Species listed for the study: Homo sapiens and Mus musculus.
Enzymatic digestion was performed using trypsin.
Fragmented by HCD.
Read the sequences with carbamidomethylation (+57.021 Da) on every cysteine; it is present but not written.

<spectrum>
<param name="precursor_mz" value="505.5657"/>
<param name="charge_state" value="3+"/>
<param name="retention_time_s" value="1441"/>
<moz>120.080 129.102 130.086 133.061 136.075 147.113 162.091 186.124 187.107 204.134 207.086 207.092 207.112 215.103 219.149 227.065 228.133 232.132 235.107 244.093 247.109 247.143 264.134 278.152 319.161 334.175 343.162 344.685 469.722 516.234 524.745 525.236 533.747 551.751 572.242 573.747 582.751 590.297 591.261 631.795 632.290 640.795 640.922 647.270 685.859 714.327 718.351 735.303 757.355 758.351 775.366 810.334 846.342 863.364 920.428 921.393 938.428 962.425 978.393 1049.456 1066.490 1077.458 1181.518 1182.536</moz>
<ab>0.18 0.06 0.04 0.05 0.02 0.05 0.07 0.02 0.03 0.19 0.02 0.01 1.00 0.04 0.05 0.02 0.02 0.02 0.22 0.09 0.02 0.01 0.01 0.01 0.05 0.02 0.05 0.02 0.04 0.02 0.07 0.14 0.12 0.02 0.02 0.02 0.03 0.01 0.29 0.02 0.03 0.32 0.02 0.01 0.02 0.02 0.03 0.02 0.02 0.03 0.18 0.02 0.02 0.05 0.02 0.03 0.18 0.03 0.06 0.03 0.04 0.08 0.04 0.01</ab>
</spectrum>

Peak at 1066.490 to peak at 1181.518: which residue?
Taking the difference yields 115.028, in agreement with aspartate (D), residue mass 115.027.

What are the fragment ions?
m/z 147.11: y1+ +K
m/z 204.13: y2+ +G
m/z 319.16: y3+ +D
m/z 718.35: y6+ +QRD
m/z 775.37: y7+ +G
m/z 938.43: y8+ +Y
m/z 469.72: y8++
m/z 1066.49: y9+ +Q
m/z 533.75: y9++
m/z 1181.52: y10+ +D
m/z 591.26: y10++
m/z 640.80: y11++ +V
m/z 714.33: y12++ +F
m/z 235.11: b2+ +SF
m/z 334.18: b3+ +V
m/z 129.10: y1-H2O+
m/z 130.09: y1-NH3+
m/z 186.12: y2-H2O+
m/z 187.11: y2-NH3+
m/z 757.36: y7-H2O+
m/z 758.35: y7-NH3+
m/z 920.43: y8-H2O+
m/z 921.39: y8-NH3+
m/z 1049.46: y9-NH3+
m/z 524.75: y9-H2O++
m/z 525.24: y9-NH3++
m/z 582.75: y10-NH3++
m/z 631.80: y11-H2O++
m/z 632.29: y11-NH3++
m/z 647.27: b11-H2O++
m/z 207.11: a2+
m/z 215.10: int. VD
m/z 219.15: int. FV-CO
m/z 244.09: int. DQ
m/z 247.14: int. FV
m/z 343.16: int. VDQ
m/z 120.08: imm F
m/z 136.08: imm Y

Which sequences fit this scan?
SFVDQYGQRDDGK
Conf.: 99%

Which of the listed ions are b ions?
b2 and b3.